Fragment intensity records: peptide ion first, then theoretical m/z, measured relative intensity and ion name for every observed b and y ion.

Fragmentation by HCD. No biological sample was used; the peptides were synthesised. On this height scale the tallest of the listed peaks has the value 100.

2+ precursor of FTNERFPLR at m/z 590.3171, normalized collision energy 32
(175.119, 100) = y1
(249.123, 12) = b2
(288.203, 4) = y2
(344.716, 30) = y5++
(363.166, 3) = b3
(385.256, 26) = y3
(409.238, 5) = y6++
(446.719, 4) = b7++
(466.259, 7) = y7++
(492.209, 3) = b4
(516.783, 8) = y8++
(532.324, 27) = y4
(648.310, 21) = b5
(795.378, 17) = b6
(892.431, 4) = b7
(1005.515, 42) = b8

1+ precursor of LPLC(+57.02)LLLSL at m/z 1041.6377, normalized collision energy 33
(211.144, 23) = b2
(324.228, 20) = b3
(484.259, 89) = b4
(597.343, 100) = b5
(710.427, 52) = b6
(823.511, 7) = b7
(910.543, 12) = b8
(928.554, 19) = y8

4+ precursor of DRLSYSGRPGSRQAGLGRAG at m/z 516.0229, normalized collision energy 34
(147.076, 5) = y2
(237.145, 1) = y5++
(272.135, 5) = b2
(360.199, 11) = y4
(376.207, 13) = y12+++
(385.219, 2) = b3
(428.241, 2) = y13+++
(444.897, 15) = b12+++
(468.238, 28) = b8++
(472.251, 8) = b4
(473.283, 6) = y5
(476.259, 4) = y15+++
(486.770, 3) = y10++
(511.262, 3) = b14+++
(515.281, 9) = y11++
(516.765, 100) = b9++
(530.305, 19) = y6
(530.613, 10) = y16+++
(545.275, 1) = b10++
(559.624, 28) = y17+++
(563.807, 76) = y12++
(567.964, 3) = b16+++
(586.971, 4) = b17+++
(588.791, 3) = b11++
(597.319, 35) = y18+++
(601.342, 9) = y7
(635.315, 6) = b5
(666.842, 5) = b12++
(729.400, 5) = y8
(779.368, 2) = b7

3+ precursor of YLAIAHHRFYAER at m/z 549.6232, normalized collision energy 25
(175.119, 2) = y1
(277.155, 15) = b2
(348.192, 7) = b3
(421.219, 2) = y6++
(489.749, 4) = y7++
(558.278, 8) = y8++
(593.797, 19) = y9++
(650.339, 18) = y10++
(685.330, 1) = y5
(685.857, 100) = y11++
(742.399, 12) = y12++

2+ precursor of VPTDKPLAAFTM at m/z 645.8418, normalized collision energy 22
(150.058, 13) = y1
(197.128, 13) = b2
(251.106, 73) = y2
(398.174, 17) = y3
(413.203, 3) = b4
(447.258, 7) = b9++
(469.212, 3) = y4
(520.792, 37) = b10++
(541.298, 7) = b5
(571.316, 87) = b11++
(596.308, 100) = y11++
(750.385, 7) = y7
(751.435, 7) = b7
(822.472, 10) = b8
(893.509, 23) = b9
(993.507, 3) = y9
(1040.578, 40) = b10
(1094.555, 17) = y10
(1141.625, 7) = b11
(1191.608, 3) = y11

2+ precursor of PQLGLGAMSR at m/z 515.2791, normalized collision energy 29
(175.119, 4) = y1
(226.119, 75) = b2
(262.151, 1) = y2
(339.203, 17) = b3
(393.191, 3) = y3
(396.224, 5) = b4
(464.229, 4) = y4
(466.753, 2) = y9++
(509.308, 2) = b5
(521.250, 31) = y5
(634.334, 9) = y6
(691.356, 64) = y7
(804.440, 100) = y8
(932.498, 20) = y9

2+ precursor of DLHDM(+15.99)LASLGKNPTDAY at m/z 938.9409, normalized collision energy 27
(182.081, 16) = y1
(366.177, 38) = b3
(481.204, 28) = b4
(566.246, 100) = y5
(628.240, 25) = b5
(656.322, 12) = b12++
(680.289, 22) = y6
(698.842, 9) = y13++
(741.324, 41) = b6
(755.372, 25) = b14++
(808.384, 16) = y7
(812.361, 50) = b7
(812.885, 75) = b15++
(824.885, 34) = y15++
(848.404, 69) = b16++
(865.405, 47) = y8
(881.427, 19) = y16++
(899.393, 25) = b8
(978.489, 19) = y9
(1012.477, 22) = b9
(1065.521, 22) = y10
(1069.498, 12) = b10
(1136.558, 22) = y11
(1197.593, 19) = b11
(1311.636, 25) = b12
(1511.705, 12) = y14

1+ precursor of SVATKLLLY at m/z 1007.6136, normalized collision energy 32
(187.108, 16) = b2
(258.145, 19) = b3
(295.165, 2) = y2
(359.193, 37) = b4
(487.287, 23) = b5
(600.372, 100) = b6
(649.428, 7) = y5
(713.456, 66) = b7
(750.476, 5) = y6
(821.513, 3) = y7
(826.540, 27) = b8

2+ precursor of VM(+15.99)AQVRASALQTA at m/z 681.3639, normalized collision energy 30
(191.103, 62) = y2
(247.111, 41) = b2
(318.148, 15) = b3
(319.161, 18) = y3
(430.226, 8) = b8++
(432.245, 3) = y4
(446.207, 9) = b4
(465.745, 42) = b9++
(522.287, 32) = b10++
(522.793, 11) = y10++
(545.275, 6) = b5
(586.316, 37) = b11++
(636.840, 16) = b12++
(701.376, 7) = b6
(772.413, 7) = b7
(817.453, 11) = y8
(859.445, 18) = b8
(916.521, 11) = y9
(930.483, 54) = b9
(1043.567, 100) = b10
(1044.580, 51) = y10
(1115.617, 33) = y11
(1171.625, 48) = b11

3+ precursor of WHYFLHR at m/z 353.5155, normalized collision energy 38
(156.593, 7) = y2++
(175.119, 100) = y1
(312.178, 32) = y2
(324.146, 15) = b2
(425.262, 13) = y3
(487.209, 8) = b3
(572.330, 16) = y4
(735.394, 12) = y5